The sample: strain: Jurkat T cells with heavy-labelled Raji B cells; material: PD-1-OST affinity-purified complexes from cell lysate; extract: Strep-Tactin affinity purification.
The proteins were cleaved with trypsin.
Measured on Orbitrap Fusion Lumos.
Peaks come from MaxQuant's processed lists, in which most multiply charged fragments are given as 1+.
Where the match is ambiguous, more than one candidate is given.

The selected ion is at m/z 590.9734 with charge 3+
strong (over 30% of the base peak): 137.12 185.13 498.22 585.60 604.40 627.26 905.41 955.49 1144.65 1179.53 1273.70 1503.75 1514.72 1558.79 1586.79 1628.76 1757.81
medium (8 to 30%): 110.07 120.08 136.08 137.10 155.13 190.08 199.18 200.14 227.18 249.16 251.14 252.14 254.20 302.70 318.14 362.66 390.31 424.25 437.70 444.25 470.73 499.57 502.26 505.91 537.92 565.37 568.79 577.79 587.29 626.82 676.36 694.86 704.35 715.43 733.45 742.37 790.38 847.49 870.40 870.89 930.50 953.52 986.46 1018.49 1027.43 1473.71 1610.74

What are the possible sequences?
TR(+10)DDEPVC(cam)GR(+10)PLGIR(+10) (prob. 99%)

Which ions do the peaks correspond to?
y1+ at 185.13; b2-NH3+ at 251.14; b6++ at 362.66; b4+ at 498.22; y5+ at 565.37; b5+ at 627.26; y12++ at 694.86; y10+ at 1144.65; y11+ at 1273.70; b13+ at 1473.71; y13+ at 1503.75; a14+ at 1558.79; b14+ at 1586.79

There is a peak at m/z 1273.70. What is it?
The signal at m/z 1273.70 corresponds to y11+, namely the last 11 residues (EPVCGRPLGIR), charge 1+.